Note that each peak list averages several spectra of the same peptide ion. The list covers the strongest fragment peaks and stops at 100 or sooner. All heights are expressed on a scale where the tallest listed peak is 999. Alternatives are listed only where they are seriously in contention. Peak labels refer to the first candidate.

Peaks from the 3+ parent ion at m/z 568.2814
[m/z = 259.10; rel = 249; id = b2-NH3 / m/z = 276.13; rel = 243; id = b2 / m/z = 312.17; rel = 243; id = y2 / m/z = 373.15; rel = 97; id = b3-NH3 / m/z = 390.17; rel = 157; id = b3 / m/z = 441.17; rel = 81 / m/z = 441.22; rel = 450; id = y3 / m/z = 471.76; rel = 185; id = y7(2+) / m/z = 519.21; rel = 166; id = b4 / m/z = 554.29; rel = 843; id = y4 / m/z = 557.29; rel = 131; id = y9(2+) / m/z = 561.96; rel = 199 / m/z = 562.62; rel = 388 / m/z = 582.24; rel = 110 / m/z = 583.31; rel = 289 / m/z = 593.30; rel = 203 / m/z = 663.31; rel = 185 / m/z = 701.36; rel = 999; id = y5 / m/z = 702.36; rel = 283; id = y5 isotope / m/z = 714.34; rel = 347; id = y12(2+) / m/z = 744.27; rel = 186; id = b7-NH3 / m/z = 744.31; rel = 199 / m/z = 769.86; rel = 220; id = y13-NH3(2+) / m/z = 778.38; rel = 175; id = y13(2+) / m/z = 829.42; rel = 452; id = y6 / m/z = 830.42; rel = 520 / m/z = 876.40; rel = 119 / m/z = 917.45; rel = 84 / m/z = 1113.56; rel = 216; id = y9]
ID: FQNEAGNLQFLEHR (near certain)
Modified residues: none
Chemical formula: C75H111N23O23
Calculated mass: 1701.8223 Da
Backbone bonds with an ion: 11 of 13

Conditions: Biological source: Zea mays. For these spectra the fragmentation method was CID.